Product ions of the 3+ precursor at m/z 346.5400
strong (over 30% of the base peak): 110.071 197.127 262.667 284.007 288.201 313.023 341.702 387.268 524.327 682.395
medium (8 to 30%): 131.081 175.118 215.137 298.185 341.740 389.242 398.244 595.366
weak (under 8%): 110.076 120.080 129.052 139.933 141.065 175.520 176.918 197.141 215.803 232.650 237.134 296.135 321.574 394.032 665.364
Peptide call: Q(+0.98)LISAHVLR
Match probability: 0.99
Precursor mass error: -4.6 ppm | Matched intensity: 74% | Cleavages seen: 7 of 8 | Species: Homo sapiens | Order taken from the database: Q1-L2
Explained peaks: y1 = 175.12, y2 = 288.20, y3 = 387.27, y4 = 524.33, y4^2+ = 262.67, y5 = 595.37, y5^2+ = 298.19, y6 = 682.40, y6^2+ = 341.70, y7^2+ = 398.24, y6-NH3 = 665.36, y7-H2O^2+ = 389.24, a2 = 215.14, internal HV = 237.13, internal SAH = 296.14, H immonium = 110.07

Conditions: Source species: Homo sapiens. The protease used was trypsin. The spectra were recorded with HCD fragmentation.